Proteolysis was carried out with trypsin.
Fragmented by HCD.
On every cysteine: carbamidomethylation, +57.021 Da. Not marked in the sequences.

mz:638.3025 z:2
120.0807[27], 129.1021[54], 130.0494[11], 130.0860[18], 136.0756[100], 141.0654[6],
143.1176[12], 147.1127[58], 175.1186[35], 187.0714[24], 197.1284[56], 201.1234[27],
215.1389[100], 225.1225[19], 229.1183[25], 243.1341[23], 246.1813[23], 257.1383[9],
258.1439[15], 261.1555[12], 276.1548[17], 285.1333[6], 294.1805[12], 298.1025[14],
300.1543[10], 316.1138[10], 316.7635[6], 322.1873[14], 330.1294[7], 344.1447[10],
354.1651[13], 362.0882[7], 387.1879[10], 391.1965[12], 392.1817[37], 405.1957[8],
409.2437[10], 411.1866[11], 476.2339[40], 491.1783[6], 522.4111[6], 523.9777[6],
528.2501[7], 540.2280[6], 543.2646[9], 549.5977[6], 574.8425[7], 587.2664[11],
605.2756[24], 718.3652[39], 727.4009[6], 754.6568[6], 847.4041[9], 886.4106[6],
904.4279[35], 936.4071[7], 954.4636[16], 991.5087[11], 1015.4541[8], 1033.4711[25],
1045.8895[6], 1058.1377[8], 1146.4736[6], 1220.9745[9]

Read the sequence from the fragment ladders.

The precursor m/z of 638.3025 at charge 2+ translates to a neutral mass of 1274.590 Da.

y ladder (C-terminus first), start = water + proton (19.018):
y1 147.1127: +128.0949 = K
y2 276.1548: +129.0421 = a gap consistent with E
y3 405.1957: +129.0409 = E
y4 476.2339: +71.0382 = A
y5 605.2756: +129.0417 = E
y6 718.3652: +113.0896 = L/I
y7 847.4041: +129.0389 = E
y8 904.4279: +57.0238 = G
y9 1033.4711: +129.0432 = E
Gap from the last y ion to MH+: 242.13 = a gap consistent with E + L/I, or K + N

Putting the steps together: (242.13 Da)EGELEAE(129.0421 Da)K. This is not a full sequence. I and L are not distinguished.

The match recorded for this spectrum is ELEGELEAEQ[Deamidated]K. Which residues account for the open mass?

EL weighs 242.127, for the gap of 242.13.
Q[Deamidated] weighs 129.043, for the gap of 129.0421.
The whole peptide comes to 1274.588 Da, against 1274.590 measured.

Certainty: firm, 99%
Annotated peaks: 129.10 = y1-H2O, 130.09 = y1-NH3, 147.11 = y1, 187.07 = int EG, 215.14 = a2, 225.12 = b2-H2O, 243.13 = b2, 258.14 = y2-H2O, 276.15 = y2, 298.10 = int EGE-H2O, 300.15 = int LEG, 316.11 = int EGE, 330.13 = int EAE, 354.17 = b3-H2O, 387.19 = y3-H2O, 405.20 = y3, 411.19 = b4-H2O, 476.23 = y4, 540.23 = b5-H2O, 587.27 = y5-H2O, 605.28 = y5, 718.37 = y6, 847.40 = y7, 886.41 = y8-H2O, 904.43 = y8, 1015.45 = y9-H2O, 1033.47 = y9